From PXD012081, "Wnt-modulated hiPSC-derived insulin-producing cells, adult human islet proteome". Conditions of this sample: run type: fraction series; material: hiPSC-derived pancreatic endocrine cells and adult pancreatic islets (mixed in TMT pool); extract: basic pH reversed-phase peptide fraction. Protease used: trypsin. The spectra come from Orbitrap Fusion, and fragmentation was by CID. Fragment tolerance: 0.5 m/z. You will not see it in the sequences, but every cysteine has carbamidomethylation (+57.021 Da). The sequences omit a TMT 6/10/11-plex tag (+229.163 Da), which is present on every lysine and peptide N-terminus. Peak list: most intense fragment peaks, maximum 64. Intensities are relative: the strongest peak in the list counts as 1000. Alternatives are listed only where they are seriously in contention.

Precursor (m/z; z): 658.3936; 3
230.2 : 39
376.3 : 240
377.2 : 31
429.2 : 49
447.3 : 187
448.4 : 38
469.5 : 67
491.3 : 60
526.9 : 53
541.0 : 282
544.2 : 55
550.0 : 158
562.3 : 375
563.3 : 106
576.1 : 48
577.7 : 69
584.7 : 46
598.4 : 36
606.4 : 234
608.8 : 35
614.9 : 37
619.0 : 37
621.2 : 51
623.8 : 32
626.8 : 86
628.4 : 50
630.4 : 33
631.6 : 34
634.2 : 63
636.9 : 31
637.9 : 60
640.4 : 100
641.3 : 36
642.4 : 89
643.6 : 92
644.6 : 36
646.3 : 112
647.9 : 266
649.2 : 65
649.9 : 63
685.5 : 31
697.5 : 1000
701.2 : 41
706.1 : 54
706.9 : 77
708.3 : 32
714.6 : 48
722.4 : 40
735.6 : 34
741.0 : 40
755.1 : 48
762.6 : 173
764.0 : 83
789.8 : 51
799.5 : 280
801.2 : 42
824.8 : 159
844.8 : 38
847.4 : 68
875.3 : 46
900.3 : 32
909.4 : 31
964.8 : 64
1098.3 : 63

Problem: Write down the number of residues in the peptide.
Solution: Residue count: 14.

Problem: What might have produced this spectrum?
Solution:
  IQIGQETVITVDAK, probability 0.99

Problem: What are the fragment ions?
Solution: 376.3 y1 | 447.3 y2 | 562.3 y3 | 762.6 y5 | 550.0 b8^2 | 606.4 b9^2 | 764.0 b12^2 | 799.5 b13^2 | 541.0 b8-18^2 | 647.9 b10-18^2 | 697.5 b11-18^2 | 377.2 y1 13C | 448.4 y2 13C | 563.3 y3 13C

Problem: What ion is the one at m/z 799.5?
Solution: The signal at m/z 799.5 is annotated b13^2: the first 13 residues (IQIGQETVITVDA), charge 2+.

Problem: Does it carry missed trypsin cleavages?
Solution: No.

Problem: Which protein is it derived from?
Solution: Filamin-C (FLNC, Q14315), residues 1658 to 1671.

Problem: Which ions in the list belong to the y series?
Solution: y1, y2, y3 and y5.